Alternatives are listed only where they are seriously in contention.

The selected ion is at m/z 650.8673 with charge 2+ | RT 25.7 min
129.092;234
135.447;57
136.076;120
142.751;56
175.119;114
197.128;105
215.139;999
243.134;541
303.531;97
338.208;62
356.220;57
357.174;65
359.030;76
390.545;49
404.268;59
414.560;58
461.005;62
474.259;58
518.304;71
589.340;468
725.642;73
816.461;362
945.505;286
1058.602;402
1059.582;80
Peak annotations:
mz,ion
175.12,y1
215.14,a2
243.13,b2
338.21,b3-H2O
356.22,b3
357.17,internal-LEN
404.27,y3
518.30,y4
589.34,y5
816.46,y7
945.51,y8
1058.60,y9
Proposed sequence: EILENLANTKR (secure, 99%)
Elemental formula: C55H97N17O19; Monoisotopic mass: 1299.7147 Da; Precursor mass error: +4.1 ppm; Explained intensity: 76%; Bond coverage: 7 of 10; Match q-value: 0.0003; Species: Pyrococcus furiosus; Stretches of unproven order: E1-I2, N5-L6, T9-K10

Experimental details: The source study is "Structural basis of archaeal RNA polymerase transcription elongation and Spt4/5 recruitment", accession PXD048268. Sample species: Pyrococcus furiosus. His-tag pulldown on MagneHis beads from lysed cells, acetone precipitation, SDS-PAGE with 23 gel slices, in-gel trypsin digestion, C18 nanoLC, Q Exactive HF DDA Top30; Mascot-merged results per lane. Conditions of this sample: material: His-tag affinity eluate from cell lysate; genotype: His-tagged rpoD (RNA polymerase subunit D); treatment: pulldown bait: His-tagged RNA polymerase; time: 12 hours growth; medium: half-strength SME with yeast extract, peptone, pyruvate; setting: 95 °C, anaerobic. The digesting enzyme was trypsin. Spectrometer: Q Exactive HF.